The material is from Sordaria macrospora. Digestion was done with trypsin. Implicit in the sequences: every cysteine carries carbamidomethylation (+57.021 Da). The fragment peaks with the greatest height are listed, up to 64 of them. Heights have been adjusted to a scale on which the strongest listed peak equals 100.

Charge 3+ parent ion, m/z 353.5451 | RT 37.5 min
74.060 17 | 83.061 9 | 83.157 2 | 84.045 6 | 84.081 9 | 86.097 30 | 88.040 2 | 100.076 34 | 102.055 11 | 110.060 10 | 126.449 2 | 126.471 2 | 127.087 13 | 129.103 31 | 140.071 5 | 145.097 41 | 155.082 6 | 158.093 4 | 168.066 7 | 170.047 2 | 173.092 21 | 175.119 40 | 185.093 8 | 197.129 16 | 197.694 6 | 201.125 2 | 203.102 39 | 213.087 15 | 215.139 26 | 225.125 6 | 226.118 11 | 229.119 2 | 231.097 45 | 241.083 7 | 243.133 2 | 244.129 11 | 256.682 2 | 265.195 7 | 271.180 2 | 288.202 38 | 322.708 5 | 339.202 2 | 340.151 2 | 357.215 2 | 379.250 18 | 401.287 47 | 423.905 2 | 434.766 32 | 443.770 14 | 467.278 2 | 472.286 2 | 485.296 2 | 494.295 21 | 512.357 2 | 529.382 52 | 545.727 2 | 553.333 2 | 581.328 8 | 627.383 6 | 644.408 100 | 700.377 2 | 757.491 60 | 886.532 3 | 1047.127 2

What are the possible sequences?
ATELDKLLR
Estimated confidence: near certain

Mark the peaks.
74.060 -> imm(T), 84.045 -> imm(E-H2O), 84.081 -> imm(K-NH3), 86.097 -> imm(L/I), 88.040 -> imm(D), 102.055 -> imm(E), 145.097 -> a2, 155.082 -> b2-H2O, 158.093 -> y1-NH3, 173.092 -> b2, 175.119 -> y1, 201.125 -> internal-LD-CO, 203.102 -> internal-TE-CO, 213.087 -> internal-TE-H2O, 215.139 -> internal-EL-CO, 225.125 -> internal-EL-H2O, 229.119 -> internal-LD, 231.097 -> internal-TE, 243.133 -> internal-EL, 244.129 -> internal-DK, 256.682 -> y4-NH3(2+), 265.195 -> y4(2+), 288.202 -> y2, 322.708 -> y5(2+), 357.215 -> internal-LDK, 379.250 -> y6(2+), 401.287 -> y3, 434.766 -> y7-H2O(2+), 443.770 -> y7(2+), 494.295 -> y8(2+), 512.357 -> y4-NH3, 529.382 -> y4, 627.383 -> y5-NH3, 644.408 -> y5, 757.491 -> y6, 886.532 -> y7

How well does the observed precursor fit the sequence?
The theoretical value, m/z 353.5450, yields a relative error of +0.3 ppm.

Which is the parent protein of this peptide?
ATP-dependent RNA helicase SUB2 (SMACR_05233, A0A8S8ZT97), residues 307 to 315.

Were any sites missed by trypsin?
The number of missed sites is 1: after K6.

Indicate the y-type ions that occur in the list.
y1, y2, y3, y4, y5, y6, y7 and y8.